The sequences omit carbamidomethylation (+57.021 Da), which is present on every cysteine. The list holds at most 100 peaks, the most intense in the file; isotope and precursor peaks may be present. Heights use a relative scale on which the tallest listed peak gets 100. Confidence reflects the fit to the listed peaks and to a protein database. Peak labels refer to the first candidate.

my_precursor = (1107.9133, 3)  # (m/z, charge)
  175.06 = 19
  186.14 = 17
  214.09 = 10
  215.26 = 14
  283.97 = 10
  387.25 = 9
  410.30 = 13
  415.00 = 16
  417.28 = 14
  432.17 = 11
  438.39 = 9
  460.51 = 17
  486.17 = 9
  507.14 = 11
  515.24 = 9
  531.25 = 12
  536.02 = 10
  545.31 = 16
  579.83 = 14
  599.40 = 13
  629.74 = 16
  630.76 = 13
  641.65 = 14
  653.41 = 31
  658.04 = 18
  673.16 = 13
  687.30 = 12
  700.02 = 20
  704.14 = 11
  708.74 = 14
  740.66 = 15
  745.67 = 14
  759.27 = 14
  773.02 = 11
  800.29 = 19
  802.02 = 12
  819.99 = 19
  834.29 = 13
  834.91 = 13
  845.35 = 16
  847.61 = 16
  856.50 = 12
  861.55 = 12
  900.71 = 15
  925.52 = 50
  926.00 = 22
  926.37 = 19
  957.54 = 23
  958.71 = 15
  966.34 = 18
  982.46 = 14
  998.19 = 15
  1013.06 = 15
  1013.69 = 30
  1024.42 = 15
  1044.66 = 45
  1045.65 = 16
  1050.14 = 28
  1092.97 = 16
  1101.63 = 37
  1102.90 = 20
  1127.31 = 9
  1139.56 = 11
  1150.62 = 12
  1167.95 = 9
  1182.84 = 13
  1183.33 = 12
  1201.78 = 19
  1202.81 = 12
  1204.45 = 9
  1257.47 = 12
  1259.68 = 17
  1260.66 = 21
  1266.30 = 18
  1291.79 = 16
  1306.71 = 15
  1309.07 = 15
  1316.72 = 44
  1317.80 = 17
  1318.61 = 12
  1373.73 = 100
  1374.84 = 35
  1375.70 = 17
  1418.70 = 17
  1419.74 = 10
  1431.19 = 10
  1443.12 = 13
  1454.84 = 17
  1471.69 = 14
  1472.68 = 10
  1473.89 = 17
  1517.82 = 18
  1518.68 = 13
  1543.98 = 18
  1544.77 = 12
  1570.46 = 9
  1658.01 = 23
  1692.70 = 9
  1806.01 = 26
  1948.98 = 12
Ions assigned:
m/z 1373.73: y15
m/z 925.52: b17 2+
m/z 1044.66: y10
m/z 1316.72: y14
m/z 1101.63: y11
m/z 1374.84: y15 iso1
m/z 653.41: b12 2+
m/z 957.54: y9
m/z 1658.01: y18
m/z 1260.66: y26 2+
m/z 175.06: y1
m/z 1543.98: y17
m/z 1517.82: b14
m/z 1317.80: y14 iso1
m/z 1418.70: b13
m/z 1259.68: y13
m/z 1454.84: y16-H2O
m/z 1045.65: y10 iso1
m/z 958.71: y9 iso1
m/z 900.71: y8
m/z 579.83: b11 2+
m/z 417.28: y3
m/z 410.30: b4-H2O
m/z 1518.68: b14 iso1
m/z 1948.98: b18
m/z 1183.33: b24 2+
m/z 1139.56: b23 2+
m/z 1419.74: b13 iso1
Best match: KLADNCTGLQGFLVFNAVGGGTGSGLGSLLLER
Confidence in the match: 0.98
PTMs: only the fixed ones | Formula: C145H237N41O46S | Bond coverage: 17 of 32

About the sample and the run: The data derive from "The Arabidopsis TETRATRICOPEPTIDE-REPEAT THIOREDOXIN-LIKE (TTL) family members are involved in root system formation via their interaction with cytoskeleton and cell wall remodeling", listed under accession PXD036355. The sample under study is from Arabidopsis thaliana. The sample: material: seedlings (2-week-old); extract: anti-GFP immunoprecipitate. Protease used: trypsin. The instrument was Orbitrap Fusion. Fragment tolerance: 0.5 m/z.